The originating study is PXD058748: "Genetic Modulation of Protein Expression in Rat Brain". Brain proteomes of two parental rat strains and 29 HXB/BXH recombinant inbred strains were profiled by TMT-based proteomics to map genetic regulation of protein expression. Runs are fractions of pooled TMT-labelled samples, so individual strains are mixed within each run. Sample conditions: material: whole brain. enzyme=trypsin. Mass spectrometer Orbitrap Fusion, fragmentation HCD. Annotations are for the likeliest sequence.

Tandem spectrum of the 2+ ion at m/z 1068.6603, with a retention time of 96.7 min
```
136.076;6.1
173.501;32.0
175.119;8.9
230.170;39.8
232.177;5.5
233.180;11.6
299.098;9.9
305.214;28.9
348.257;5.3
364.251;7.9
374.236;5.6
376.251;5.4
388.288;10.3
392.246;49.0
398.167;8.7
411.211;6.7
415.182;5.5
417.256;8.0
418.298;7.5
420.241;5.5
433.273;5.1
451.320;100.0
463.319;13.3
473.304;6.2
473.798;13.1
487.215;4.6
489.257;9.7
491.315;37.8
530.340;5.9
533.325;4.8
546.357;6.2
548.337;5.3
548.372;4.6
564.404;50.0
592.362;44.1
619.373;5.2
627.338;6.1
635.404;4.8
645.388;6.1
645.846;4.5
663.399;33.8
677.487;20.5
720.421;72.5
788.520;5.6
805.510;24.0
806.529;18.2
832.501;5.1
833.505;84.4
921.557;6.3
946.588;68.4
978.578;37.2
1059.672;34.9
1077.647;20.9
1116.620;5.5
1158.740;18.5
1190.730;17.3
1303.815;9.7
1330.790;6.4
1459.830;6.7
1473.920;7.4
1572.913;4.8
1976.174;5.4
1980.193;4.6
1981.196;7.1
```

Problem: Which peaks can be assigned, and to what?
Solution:
305.214	tag ion
364.251	a1
392.246	b1
415.182	internal GDEI
451.320	y1
463.319	a2
473.304	b2-H2O
491.315	b2
564.404	y2
592.362	b3
635.404	a4
645.388	b4-H2O
663.399	b4
677.487	y3
720.421	b5
788.520	y4-H2O
805.510	a6
806.529	y4
833.505	b6
921.557	y5
946.588	b7
978.578	y6
1059.672	b8
1077.647	y7
1158.740	b9
1190.730	y8
1303.815	y9
1330.790	b11
1459.830	b12
1473.920	y11
1572.913	b13

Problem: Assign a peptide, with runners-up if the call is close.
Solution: [TMTpro]-SVTAGIIIVGDEILK[TMTpro] (confidence 0.99)

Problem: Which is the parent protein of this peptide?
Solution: FAD synthase (rCG_62600, A6J6F7), residues 13 to 27; it is shared, with other genes numbering 1.

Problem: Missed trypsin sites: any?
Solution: There are none.